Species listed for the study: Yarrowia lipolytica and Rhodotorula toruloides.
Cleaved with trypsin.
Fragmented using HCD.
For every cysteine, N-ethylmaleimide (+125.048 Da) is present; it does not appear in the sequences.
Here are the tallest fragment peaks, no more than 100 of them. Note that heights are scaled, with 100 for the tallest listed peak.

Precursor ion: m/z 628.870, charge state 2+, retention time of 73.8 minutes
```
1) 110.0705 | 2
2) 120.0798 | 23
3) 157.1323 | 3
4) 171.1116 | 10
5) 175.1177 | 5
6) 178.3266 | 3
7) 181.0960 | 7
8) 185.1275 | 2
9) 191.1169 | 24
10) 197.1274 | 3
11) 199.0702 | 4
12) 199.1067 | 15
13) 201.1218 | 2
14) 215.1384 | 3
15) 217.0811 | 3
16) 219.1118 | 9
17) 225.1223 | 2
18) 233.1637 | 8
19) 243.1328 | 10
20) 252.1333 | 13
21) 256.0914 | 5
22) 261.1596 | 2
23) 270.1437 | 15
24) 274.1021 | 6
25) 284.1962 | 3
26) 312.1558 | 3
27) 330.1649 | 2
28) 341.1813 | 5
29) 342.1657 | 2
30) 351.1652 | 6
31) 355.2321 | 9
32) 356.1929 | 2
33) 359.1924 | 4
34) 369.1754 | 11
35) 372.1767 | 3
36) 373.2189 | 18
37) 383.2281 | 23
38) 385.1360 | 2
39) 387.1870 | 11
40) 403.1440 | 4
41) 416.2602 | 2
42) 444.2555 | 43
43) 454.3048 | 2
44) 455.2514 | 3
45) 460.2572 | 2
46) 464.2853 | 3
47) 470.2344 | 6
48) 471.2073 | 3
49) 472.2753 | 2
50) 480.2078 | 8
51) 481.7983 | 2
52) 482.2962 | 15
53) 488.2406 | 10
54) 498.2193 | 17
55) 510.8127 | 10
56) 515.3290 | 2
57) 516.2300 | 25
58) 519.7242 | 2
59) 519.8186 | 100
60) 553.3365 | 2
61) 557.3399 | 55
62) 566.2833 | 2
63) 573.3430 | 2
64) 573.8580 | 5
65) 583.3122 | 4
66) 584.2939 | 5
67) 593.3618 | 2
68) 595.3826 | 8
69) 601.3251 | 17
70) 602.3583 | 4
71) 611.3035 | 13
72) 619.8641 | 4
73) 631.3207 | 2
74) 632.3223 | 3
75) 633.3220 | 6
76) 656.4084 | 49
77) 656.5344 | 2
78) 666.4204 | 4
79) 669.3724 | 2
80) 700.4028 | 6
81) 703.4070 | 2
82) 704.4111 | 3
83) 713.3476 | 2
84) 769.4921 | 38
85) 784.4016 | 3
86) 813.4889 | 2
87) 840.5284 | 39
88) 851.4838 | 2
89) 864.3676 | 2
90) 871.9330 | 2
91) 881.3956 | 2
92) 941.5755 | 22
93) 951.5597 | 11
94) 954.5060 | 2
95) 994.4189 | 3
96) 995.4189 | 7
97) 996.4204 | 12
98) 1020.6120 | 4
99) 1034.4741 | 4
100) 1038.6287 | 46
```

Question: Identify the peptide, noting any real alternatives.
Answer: AFPTALVLAPTR - very high, 99%

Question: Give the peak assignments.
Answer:
175.1177 y1
373.2189 y3
444.2555 y4
557.3399 y5
656.4084 y6
769.4921 y7
840.5284 y8
941.5755 y9
1038.6287 y10
519.8186 y10^2+
219.1118 b2
700.4028 b7
813.4889 b8
356.1929 y3-NH3
1020.6120 y10-H2O
510.8127 y10-H2O^2+
470.2344 b5-H2O
191.1169 a2
619.8641 p-H2O^2+
157.1323 internal AL-CO
171.1116 internal PT-CO
181.0960 internal PT-H2O
185.1275 internal AL
199.1067 internal PT
252.1333 internal PTA-H2O
270.1437 internal PTA
284.1962 internal ALV
383.2281 internal PTAL
482.2962 internal PTALV
595.3826 internal PTALVL
120.0798 imm F

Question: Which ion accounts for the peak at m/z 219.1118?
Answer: The m/z 219.1118 peak is b2, meaning the first 2 residues (AF), charge 1+.